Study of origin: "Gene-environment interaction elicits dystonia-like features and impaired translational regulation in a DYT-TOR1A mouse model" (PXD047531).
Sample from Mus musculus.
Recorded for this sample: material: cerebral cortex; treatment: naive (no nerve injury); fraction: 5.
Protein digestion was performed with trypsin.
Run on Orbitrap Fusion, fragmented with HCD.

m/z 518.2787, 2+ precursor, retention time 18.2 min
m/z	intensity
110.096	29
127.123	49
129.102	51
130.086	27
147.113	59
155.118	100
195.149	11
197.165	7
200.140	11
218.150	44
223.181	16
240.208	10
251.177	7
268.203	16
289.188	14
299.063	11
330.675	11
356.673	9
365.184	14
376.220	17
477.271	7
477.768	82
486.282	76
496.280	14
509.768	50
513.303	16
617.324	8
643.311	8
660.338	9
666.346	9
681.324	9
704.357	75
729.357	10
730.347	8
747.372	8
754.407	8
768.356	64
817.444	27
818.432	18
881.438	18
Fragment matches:
y(1): 147.113
y(2): 218.150
y(3): 289.188
y(4): 376.220
y(7): 681.324
y(8): 768.356
y(9): 881.438
b(1): 155.118
b(2): 268.203
b(5): 513.303
b(6): 660.338
b(6)++: 330.675
b(7): 747.372
y(1)-H2O: 129.102
y(1)-NH3: 130.086
y(2)-H2O: 200.140
y(7)-CH4SO: 617.324
y(8)-CH4SO: 704.357
y(9)-CH4SO: 817.444
b(2)-NH3: 251.177
b(5)-NH3: 496.280
b(6)-NH3: 643.311
b(7)-H2O: 729.357
b(7)-NH3: 730.347
b(7)-H2O++: 365.184
b(8)-CH4SO: 754.407
a(1): 127.123
a(2): 240.208
p-CH4SO++: 486.282
p-NH3++: 509.768
Possible sequences: {"[+26.0157]-KLSSAM[+15.9949]SAAK": "90%"}
Modified residues: an acetaldehyde adduct on the N-terminus and oxidation on M6 | Monoisotopic mass: 1034.5430 Da | Error: -0.2 ppm | Share of listed intensity explained: 81% | Bond coverage: 8 of 9 | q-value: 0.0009 | Protein match: Malate dehydrogenase, cytoplasmic (Mdh1, P14152) | Precursor neutral mass: 1034.543 Da